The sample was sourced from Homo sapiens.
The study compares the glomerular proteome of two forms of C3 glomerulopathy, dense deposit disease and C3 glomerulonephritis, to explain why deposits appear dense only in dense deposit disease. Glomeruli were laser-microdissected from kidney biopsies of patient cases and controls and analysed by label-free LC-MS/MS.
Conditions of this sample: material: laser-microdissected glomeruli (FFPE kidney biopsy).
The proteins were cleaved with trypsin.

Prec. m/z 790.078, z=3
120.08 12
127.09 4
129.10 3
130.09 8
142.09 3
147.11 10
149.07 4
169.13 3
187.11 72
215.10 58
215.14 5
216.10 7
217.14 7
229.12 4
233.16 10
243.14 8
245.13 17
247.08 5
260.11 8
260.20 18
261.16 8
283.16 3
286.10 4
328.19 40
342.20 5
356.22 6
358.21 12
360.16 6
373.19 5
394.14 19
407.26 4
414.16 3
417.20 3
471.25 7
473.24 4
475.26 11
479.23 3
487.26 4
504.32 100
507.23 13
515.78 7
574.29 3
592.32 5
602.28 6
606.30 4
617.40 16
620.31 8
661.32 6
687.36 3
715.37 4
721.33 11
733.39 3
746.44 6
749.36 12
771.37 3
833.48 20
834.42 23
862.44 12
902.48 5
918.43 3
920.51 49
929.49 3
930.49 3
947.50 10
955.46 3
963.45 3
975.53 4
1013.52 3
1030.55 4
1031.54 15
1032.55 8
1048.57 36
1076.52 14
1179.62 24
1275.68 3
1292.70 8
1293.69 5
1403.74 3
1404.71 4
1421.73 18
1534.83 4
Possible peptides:
  DVLFMDLIELMQSSELPFIK - high, 99%
Modified residues: none; Formula: C109H174N22O32S2; Share of listed intensity explained: 85%; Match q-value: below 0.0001; Taxon: Homo sapiens
Marked peaks: y1 147.11, y2 260.20, y3 407.26, y4 504.32, y5 617.40, y6 746.44, y7 833.48, y8 920.51, y9 1048.57, y10 1179.62, y11 1292.70, y12 1421.73, y13 1534.83, b2 215.10, b3 328.19, b4 475.26, b5 606.30, b6 721.33, b7 834.42, b8 947.50, b9 1076.52, y1-H2O 129.10, y1-NH3 130.09, y9-H2O 1030.55, y9-NH3 1031.54, y9-H2O 2+ 515.78, y11-NH3 1275.68, y12-H2O 1403.74, y12-NH3 1404.71, b8-H2O 929.49, a2 187.11, internal-IE-CO 215.14, internal-PF-CO 217.14, internal-DL 229.12, internal-LF-CO 233.16, internal-IE 243.14, internal-PF 245.13, internal-MD 247.08, internal-MQ 260.11, internal-LF 261.16, internal-DLI 342.20, internal-LIE 356.22, internal-LPF 358.21, internal-MDL 360.16, internal-LMQ 373.19, internal-FMD 394.14, internal-SSEL 417.20, internal-DLIE 471.25, internal-MDLI 473.24, internal-IELM 487.26, internal-LFMD 507.23, Imm-F 120.08, b8-H2O isotope 930.49